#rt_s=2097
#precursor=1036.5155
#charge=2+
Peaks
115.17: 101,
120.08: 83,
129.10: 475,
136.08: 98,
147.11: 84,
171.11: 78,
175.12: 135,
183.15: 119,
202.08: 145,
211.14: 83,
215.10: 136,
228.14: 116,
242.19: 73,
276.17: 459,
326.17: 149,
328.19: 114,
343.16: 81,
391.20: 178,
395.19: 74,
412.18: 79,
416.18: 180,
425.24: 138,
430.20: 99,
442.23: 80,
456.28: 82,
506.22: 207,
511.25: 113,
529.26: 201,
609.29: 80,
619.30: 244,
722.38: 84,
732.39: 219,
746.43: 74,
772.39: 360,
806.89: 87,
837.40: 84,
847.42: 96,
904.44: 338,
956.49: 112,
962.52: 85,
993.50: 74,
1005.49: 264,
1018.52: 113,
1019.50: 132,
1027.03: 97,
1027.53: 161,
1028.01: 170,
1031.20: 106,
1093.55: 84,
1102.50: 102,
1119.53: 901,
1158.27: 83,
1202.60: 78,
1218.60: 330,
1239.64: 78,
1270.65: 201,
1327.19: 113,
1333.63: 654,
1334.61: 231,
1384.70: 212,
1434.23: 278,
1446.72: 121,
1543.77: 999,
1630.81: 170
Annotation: 175.12 -> y1+, 183.15 -> internal-PI-CO, 202.08 -> internal-NS, 211.14 -> internal-PI, 215.10 -> b2+, 228.14 -> internal-IN, 276.17 -> y2+, 326.17 -> internal-PID, 328.19 -> b3+, 343.16 -> internal-DIN, 391.20 -> y3+, 425.24 -> internal-PIDV, 430.20 -> internal-DINS, 442.23 -> b4+, 506.22 -> y4+, 511.25 -> b5-H2O+, 529.26 -> b5+, 609.29 -> b6-NH3+, 619.30 -> y5+, 722.38 -> b7-NH3+, 732.39 -> y6+, 772.39 -> y14++, 806.89 -> y15-H2O++, 837.40 -> b8-NH3+, 847.42 -> y7+, 904.44 -> y8+, 1005.49 -> y9+, 1028.01 -> precursor-NH3++, 1102.50 -> y10-NH3+, 1119.53 -> y10+, 1218.60 -> y11+, 1333.63 -> y12+, 1446.72 -> y13+, 1543.77 -> y14+, 1630.81 -> y15+
Peptide: VDINSPIDVNTGDILDDTR
Confidence in the match: near certain
Next best: n/a
Mass error: +4.6 ppm; Source protein: Phosphoglycerate kinase (pgk, P62423); Location: 19-37; Organism: Methanococcus maripaludis; Neutral mass: 2071.016 Da; Stretches of unproven order: V1-D2
Apparently also in the isolation window: KIVDLTVLRPESLQYMEMTDKMAIQR, 3+, precursor 1036.89. Ions: 242.19 -> b2+, 456.28 -> b4+, 746.43 -> y6+, 962.52 -> y8+, 1093.55 -> y9+

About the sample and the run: The study's record names Nitratidesulfovibrio vulgaris str. Hildenborough and Methanococcus maripaludis S2. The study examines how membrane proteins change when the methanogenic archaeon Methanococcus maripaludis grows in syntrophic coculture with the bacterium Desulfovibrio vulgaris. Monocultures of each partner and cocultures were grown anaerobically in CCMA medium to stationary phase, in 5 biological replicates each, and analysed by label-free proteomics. The sample: treatment: monoculture; material: whole cells; medium: CCMA medium, anaerobic, 37 °C; time: stationary phase. Proteins were cut into peptides with trypsin. The fragmentation method was HCD, and the measurements were made on Orbitrap Exploris 480.